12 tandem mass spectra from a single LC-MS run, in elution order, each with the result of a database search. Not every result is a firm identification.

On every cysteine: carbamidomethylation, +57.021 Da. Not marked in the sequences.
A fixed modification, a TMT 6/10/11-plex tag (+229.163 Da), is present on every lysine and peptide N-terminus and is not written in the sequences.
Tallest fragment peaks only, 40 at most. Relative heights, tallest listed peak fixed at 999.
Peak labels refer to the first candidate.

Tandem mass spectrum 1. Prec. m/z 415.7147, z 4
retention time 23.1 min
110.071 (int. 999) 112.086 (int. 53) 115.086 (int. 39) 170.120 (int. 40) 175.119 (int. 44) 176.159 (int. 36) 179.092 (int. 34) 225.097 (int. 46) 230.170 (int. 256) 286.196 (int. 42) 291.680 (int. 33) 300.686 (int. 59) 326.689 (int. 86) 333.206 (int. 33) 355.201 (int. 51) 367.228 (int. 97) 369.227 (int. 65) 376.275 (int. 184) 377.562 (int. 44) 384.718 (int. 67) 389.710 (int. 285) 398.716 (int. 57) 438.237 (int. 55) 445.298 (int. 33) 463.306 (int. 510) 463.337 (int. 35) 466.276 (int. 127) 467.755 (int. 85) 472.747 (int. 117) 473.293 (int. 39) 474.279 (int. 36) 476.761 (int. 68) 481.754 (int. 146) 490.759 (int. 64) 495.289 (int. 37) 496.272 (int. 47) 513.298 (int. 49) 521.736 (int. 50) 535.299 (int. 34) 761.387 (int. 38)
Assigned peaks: 376.275 y1, 463.306 y2, 300.686 y3++, 367.228 b1, 496.272 b2, 326.689 b3++, 355.201 b4++, 445.298 y2-H2O, 291.680 y3-H2O++, 389.710 b5-H3PO4++, 438.237 b6-H3PO4++, 481.754 b7-H3PO4++, 521.736 b7-H2O++, 225.097 internal-SH, 110.071 immonium H, 112.086 immonium R-NH3, 230.170 tag ion
Call: HERGS[Phospho]PSHSK
How sure: 95%
Other contenders: HERGSPS[Phospho]HSK [5%]
Chemical formula: C61[13C]8H113N20[15N]2O23P; Backbone bonds with an ion: 7 of 9; Neutral mass: 1658.830 Da; Order not shown by the fragments: S5-S7

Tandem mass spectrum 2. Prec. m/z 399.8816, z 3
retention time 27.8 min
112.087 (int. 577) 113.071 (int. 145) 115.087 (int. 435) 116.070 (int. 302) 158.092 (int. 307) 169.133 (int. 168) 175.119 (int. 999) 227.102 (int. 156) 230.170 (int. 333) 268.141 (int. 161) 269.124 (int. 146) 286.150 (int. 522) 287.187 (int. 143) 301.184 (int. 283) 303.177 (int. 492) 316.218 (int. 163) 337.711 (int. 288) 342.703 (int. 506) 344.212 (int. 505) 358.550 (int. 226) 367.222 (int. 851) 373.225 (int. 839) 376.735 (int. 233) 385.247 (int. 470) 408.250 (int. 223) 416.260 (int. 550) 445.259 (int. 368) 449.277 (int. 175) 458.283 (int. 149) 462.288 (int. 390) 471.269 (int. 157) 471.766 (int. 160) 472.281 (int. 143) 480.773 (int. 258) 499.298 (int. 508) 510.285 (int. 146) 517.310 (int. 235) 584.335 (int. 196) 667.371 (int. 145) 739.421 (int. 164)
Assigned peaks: 175.119 y1, 303.177 y2, 416.260 y3, 344.212 b1, 445.259 b2, 301.184 b3++, 158.092 y1-NH3, 286.150 y2-NH3, 499.298 y4-H3PO4, 584.335 b3-NH3, 342.703 b4-H3PO4++, 316.218 a1, 367.222 precursor-H3PO4+++, 112.087 immonium R-NH3, 230.170 tag ion
Call: NTRT[Phospho]IQR
How sure: 99%
Chemical formula: C43[13C]4H86N16[15N]O17P; Backbone bonds with an ion: 6 of 6; Neutral mass: 1196.623 Da; Order not shown by the fragments: none

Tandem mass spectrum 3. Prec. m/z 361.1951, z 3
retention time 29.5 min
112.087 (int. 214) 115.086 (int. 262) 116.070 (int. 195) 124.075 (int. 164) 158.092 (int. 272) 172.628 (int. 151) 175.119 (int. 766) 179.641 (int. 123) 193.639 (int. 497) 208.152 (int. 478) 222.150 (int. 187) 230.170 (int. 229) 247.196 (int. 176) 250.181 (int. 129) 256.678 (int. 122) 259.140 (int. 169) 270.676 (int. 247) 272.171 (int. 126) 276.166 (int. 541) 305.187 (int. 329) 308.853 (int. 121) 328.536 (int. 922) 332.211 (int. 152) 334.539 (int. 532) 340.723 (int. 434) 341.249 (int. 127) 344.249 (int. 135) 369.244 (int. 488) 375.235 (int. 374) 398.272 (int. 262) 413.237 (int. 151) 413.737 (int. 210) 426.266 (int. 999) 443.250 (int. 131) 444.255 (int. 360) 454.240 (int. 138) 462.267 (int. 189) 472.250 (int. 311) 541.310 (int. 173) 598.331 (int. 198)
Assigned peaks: 175.119 y1, 276.166 y2, 375.235 y3, 193.639 b1++, 222.150 b2++, 270.676 b3++, 158.092 y1-NH3, 259.140 y2-NH3, 444.255 y4-H3PO4, 541.310 y5-H3PO4, 598.331 y6-H3PO4, 426.266 b2-NH3, 305.187 b4-H3PO4++, 328.536 precursor-H3PO4+++, 112.087 immonium R-NH3, 230.170 tag ion
Call: RGPS[Phospho]VTR
How sure: 99%
Chemical formula: C39[13C]4H78N14[15N]O15P; Backbone bonds with an ion: 6 of 6; Neutral mass: 1080.563 Da; Order not shown by the fragments: none

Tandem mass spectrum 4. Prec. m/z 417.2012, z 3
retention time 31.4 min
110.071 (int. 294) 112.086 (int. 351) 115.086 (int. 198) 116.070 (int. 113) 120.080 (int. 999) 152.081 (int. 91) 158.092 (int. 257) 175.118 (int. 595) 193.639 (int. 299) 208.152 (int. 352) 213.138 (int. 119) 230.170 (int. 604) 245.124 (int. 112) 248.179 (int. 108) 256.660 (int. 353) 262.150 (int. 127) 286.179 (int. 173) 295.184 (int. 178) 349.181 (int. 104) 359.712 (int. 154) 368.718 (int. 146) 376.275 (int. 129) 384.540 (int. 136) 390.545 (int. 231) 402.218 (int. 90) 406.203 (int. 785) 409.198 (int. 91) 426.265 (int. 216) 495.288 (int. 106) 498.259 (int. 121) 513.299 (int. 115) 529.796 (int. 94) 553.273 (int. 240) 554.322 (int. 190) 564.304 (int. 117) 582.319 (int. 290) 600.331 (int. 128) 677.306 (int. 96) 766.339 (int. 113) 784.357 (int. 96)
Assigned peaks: 175.118 y1, 262.150 y2, 349.181 y3, 406.203 y4, 553.273 y5, 193.639 b1++, 158.092 y1-NH3, 245.124 y2-NH3, 766.339 y8-H3PO4, 426.265 b2-NH3, 256.660 b3-H3PO4++, 402.218 b6-H3PO4++, 384.540 precursor-H3PO4+++, 112.086 immonium R-NH3, 120.080 immonium F, 230.170 tag ion
Call: RGS[Phospho]SFGSSR
How sure: 80%
Other contenders: RGSS[Phospho]FGSSR [20%]
Neutral mass: 1248.582 Da

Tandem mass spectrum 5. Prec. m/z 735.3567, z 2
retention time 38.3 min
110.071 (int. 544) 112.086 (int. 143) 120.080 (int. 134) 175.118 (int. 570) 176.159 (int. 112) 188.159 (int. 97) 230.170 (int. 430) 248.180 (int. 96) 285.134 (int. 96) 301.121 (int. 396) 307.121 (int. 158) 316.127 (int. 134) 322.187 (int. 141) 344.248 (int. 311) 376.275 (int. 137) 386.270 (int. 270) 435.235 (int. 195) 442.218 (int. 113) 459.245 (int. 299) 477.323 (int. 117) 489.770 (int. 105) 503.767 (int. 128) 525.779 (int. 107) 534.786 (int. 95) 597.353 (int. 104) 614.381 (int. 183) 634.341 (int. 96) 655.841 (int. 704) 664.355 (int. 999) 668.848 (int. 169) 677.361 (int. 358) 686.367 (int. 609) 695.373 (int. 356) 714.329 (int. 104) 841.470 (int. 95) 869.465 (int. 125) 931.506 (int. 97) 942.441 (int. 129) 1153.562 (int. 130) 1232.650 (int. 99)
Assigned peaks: 175.118 y1, 322.187 y2, 459.245 y3, 386.270 b1, 614.381 b3, 442.218 y3-NH3, 597.353 b3-NH3, 525.779 b7-H3PO4++, 686.367 precursor-H3PO4++, 110.071 immonium H, 112.086 immonium R-NH3, 120.080 immonium F, 230.170 tag ion
Call: RVETS[Phospho]EHFR
How sure: 75%
Other contenders: RVET[Phospho]SEHFR [25%]
Neutral mass: 1468.699 Da

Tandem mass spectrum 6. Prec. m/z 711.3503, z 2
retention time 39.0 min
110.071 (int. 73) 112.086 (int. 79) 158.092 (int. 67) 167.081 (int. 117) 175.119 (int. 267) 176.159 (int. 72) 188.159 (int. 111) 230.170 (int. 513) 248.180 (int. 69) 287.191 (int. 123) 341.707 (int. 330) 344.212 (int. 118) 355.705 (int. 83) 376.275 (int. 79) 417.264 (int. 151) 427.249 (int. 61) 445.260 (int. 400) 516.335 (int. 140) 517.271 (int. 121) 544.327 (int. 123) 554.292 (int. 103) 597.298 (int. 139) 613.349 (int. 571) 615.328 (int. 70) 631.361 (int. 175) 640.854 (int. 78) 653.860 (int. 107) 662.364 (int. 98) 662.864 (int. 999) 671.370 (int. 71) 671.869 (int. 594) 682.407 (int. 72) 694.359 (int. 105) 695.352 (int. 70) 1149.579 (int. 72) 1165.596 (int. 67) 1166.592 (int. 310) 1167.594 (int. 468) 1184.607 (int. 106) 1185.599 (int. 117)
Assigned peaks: 175.119 y1, 517.271 y5, 287.191 b1, 344.212 b2, 445.260 b3, 544.327 b4, 158.092 y1-NH3, 597.298 y6-NH3, 427.249 b3-H2O, 613.349 b5-H3PO4, 417.264 a3, 516.335 a4, 662.364 precursor-H3PO4++, 112.086 immonium R-NH3, 230.170 tag ion
Call: GGTVS[Phospho]PPPGTSR
How sure: 95%
Chemical formula: C54[13C]4H98N16[15N]O22P; Backbone bonds with an ion: 6 of 11; Neutral mass: 1420.686 Da; Order not shown by the fragments: S5-P7, P8-S11

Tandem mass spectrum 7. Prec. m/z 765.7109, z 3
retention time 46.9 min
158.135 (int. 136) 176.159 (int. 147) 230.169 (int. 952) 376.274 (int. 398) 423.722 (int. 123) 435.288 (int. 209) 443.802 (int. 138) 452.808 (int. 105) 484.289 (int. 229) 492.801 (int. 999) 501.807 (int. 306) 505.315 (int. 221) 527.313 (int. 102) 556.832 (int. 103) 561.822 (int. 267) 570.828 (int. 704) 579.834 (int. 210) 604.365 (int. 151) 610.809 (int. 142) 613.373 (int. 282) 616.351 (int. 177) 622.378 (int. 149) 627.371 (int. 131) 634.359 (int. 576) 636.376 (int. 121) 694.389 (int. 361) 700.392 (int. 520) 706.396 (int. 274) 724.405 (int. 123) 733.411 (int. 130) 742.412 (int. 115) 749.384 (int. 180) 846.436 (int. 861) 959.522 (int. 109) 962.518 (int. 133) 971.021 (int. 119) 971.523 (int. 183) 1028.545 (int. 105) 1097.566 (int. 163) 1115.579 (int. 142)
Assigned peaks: 376.274 y1, 505.315 y2, 634.359 y3, 749.384 y4, 846.436 y5, 423.722 y5++, 959.522 y6, 616.351 y3-H2O, 1028.545 y7-H3PO4, 1115.579 y8-H3PO4, 435.288 b4-H3PO4++, 492.801 b5-H3PO4++, 230.169 tag ion
Call: RKGS[Phospho]DSS[Phospho]IPDEEK
How sure: 75%
Other contenders: RKGS[Phospho]DS[Phospho]SIPDEEK [20%]
Neutral mass: 2294.111 Da

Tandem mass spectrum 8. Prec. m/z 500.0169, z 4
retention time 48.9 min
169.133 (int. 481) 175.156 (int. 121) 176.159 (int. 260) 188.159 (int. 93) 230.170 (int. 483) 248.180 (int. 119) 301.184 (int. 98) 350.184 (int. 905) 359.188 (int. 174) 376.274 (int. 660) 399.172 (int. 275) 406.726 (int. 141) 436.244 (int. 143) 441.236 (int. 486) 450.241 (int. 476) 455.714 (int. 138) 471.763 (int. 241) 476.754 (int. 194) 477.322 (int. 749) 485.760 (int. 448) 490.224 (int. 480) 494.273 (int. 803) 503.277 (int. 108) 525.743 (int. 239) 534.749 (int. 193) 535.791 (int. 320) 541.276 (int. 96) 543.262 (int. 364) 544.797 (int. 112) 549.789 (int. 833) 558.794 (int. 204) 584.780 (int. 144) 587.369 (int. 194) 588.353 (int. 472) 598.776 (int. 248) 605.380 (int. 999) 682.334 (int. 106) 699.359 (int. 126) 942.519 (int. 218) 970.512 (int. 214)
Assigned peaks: 376.274 y1, 477.322 y2, 605.380 y3, 399.172 b4++, 455.714 b5++, 534.749 b7++, 598.776 b8++, 587.369 y3-H2O, 588.353 y3-NH3, 699.359 b4-H3PO4, 350.184 b4-H3PO4++, 406.726 b5-H3PO4++, 450.241 b6-H3PO4++, 490.224 b6-H2O++, 970.512 b7-H3PO4, 485.760 b7-H3PO4++, 525.743 b7-H2O++, 549.789 b8-H3PO4++, 230.170 tag ion
Call: S[Phospho]REDLSAQPVQTK
How sure: 99%
Chemical formula: C76[13C]8H144N21[15N]2O30P; Backbone bonds with an ion: 7 of 12; Neutral mass: 1996.038 Da; Order not shown by the fragments: S1-D4, S6-A7, P9-V10

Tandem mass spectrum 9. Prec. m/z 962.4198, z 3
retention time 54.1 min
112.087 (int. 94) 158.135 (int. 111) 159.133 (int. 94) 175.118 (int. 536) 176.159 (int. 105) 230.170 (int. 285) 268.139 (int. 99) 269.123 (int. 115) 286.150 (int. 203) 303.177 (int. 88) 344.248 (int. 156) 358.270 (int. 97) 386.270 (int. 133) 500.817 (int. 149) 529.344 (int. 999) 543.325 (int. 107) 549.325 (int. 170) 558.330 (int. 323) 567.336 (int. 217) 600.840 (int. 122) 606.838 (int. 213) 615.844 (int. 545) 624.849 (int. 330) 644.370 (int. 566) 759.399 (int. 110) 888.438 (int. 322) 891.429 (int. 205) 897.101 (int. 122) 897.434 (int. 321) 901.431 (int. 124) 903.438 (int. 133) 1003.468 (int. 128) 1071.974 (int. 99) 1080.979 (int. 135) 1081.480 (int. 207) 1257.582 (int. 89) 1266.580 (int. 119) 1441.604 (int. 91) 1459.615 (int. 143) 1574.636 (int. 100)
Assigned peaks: 175.118 y1, 303.177 y2, 529.344 y4, 644.370 y5, 759.399 y6, 888.438 y7, 1003.468 y8, 386.270 b1, 286.150 y2-NH3, 1459.615 y12-H3PO4, 1574.636 y13-H3PO4, 500.817 b5-H3PO4++, 558.330 b6-H3PO4++, 615.844 b7-H3PO4++, 112.087 immonium R-NH3, 230.170 tag ion
Call: RKTSS[Phospho]DDES[Phospho]EEDEDDLLQR
How sure: 60%
Other contenders: RKTS[Phospho]SDDES[Phospho]EEDEDDLLQR [20%]; RKT[Phospho]SSDDES[Phospho]EEDEDDLLQR [20%]
Neutral mass: 2884.238 Da

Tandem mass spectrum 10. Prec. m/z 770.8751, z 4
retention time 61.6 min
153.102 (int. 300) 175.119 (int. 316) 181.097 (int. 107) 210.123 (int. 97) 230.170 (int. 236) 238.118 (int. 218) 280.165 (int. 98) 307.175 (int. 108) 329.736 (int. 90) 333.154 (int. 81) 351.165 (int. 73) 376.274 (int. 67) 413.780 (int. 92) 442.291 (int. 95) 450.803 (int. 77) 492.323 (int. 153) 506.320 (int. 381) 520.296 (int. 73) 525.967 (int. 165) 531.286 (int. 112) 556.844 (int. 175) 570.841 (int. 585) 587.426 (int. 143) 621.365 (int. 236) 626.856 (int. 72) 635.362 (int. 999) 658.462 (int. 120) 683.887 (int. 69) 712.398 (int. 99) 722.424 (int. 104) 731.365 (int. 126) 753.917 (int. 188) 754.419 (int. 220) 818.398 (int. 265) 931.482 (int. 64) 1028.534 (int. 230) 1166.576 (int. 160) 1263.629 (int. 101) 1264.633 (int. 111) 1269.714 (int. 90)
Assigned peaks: 175.119 y1, 531.286 y4, 731.365 y6, 818.398 y7, 931.482 y8, 1028.534 y9, 587.426 b1, 658.462 b2, 329.736 b2++, 413.780 b4++, 442.291 b5++, 506.320 b6++, 570.841 b7++, 1269.714 b8, 635.362 b8++, 683.887 b9++, 712.398 b10++, 753.917 b11-H3PO4++, 230.170 tag ion, 754.419 b11-H3PO4++ iso1
Call: KAPAGQEEPGT[Phospho]PPSS[Phospho]PLSAEQLDR
How sure: 85%
Other contenders: KAPAGQEEPGT[Phospho]PPS[Phospho]SPLSAEQLDR [10%]
Chemical formula: C120[13C]8H210N32[15N]2O49P2; Backbone bonds with an ion: 15 of 23; Neutral mass: 3079.471 Da; Order not shown by the fragments: P3-A4, T11-S15, A19-E20, Q21-D23

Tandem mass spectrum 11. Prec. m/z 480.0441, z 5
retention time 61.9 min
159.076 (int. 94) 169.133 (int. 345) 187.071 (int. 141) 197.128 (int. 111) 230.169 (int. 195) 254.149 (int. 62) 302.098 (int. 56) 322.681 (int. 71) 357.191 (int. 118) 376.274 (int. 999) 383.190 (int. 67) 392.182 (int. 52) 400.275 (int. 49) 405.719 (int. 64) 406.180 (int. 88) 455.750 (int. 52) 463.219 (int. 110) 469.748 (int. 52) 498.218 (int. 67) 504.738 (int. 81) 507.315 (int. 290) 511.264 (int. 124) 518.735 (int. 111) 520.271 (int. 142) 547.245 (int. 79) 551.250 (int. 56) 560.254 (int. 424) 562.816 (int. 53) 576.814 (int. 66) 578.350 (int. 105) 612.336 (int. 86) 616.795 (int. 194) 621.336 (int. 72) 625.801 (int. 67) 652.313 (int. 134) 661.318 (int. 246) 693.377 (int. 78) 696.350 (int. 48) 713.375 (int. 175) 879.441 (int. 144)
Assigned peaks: 376.274 y1, 507.315 y2, 578.350 y3, 693.377 y4, 879.441 y6, 322.681 b3++, 406.180 b4++, 518.735 b6++, 625.801 b8++, 661.318 b9++, 621.336 y10-H2O++, 713.375 b4-H3PO4, 357.191 b4-H3PO4++, 405.719 b5-H3PO4++, 469.748 b6-H3PO4++, 520.271 b7-H3PO4++, 560.254 b7-H2O++, 576.814 b8-H3PO4++, 616.795 b8-H2O++, 612.336 b9-H3PO4++, 652.313 b9-H2O++, 159.076 internal-GE-CO, 169.133 internal-PV-CO, 187.071 internal-GE, 197.128 internal-PV, 254.149 internal-PVG, 302.098 internal-GED, 383.190 internal-PVGE, 498.218 internal-PVGED, 230.169 tag ion
Call: EERS[Phospho]PQTLAPVGEDAMK
How sure: 99%
Chemical formula: C93[13C]8H169N24[15N]2O36PS; Backbone bonds with an ion: 10 of 16; Neutral mass: 2395.184 Da; Order not shown by the fragments: E1-R3, P5-Q6, T7-L8, P10-V11, G12-E13

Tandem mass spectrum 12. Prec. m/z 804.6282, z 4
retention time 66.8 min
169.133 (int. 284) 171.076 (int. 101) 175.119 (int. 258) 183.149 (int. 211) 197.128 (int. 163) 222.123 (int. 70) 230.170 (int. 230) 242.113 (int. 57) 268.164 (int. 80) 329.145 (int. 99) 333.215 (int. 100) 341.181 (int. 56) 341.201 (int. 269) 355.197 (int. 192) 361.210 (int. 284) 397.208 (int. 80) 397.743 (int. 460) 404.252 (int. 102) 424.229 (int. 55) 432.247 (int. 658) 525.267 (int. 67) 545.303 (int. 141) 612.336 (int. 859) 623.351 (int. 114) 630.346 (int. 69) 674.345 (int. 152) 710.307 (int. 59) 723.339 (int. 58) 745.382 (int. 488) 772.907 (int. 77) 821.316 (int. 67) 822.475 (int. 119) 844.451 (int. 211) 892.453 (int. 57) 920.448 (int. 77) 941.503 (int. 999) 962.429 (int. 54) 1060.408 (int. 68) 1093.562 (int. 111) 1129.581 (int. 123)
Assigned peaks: 175.119 y1, 545.303 y4, 674.345 y5, 745.382 y6, 844.451 y7, 941.503 y8, 1129.581 y10, 361.210 b1, 432.247 b2, 710.307 b4, 920.448 b6, 612.336 b4-H3PO4, 822.475 b6-H3PO4, 333.215 a1, 404.252 a2, 892.453 a6, 169.133 internal-PV-CO, 197.128 internal-PV, 268.164 internal-PVA, 329.145 internal-AEQ, 397.208 internal-PVAE, 525.267 internal-PVAEQ, 230.170 tag ion
Call: MAPT[Phospho]PIPTRS[Phospho]PSDSSTASTPVAEQIER
How sure: 35%
Other contenders: MAPT[Phospho]PIPTRSPSDSS[Phospho]TASTPVAEQIER [10%]; MAPT[Phospho]PIPTRSPSDS[Phospho]STASTPVAEQIER [10%]; MAPT[Phospho]PIPTRSPS[Phospho]DSSTASTPVAEQIER [10%]; something unlisted [35%]
Neutral mass: 3214.484 Da

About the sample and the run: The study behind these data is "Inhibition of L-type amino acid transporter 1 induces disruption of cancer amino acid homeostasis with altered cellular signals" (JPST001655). The specimen is from Homo sapiens. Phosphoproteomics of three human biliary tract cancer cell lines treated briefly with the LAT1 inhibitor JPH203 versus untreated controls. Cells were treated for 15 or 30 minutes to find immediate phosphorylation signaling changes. Sample conditions: material: biliary tract cancer cells; strain: KKU-055; time: 30 min; extract: Fe(III)-IMAC phosphopeptide enrichment. Enzyme used for proteolysis: trypsin. Instrument: Q Exactive.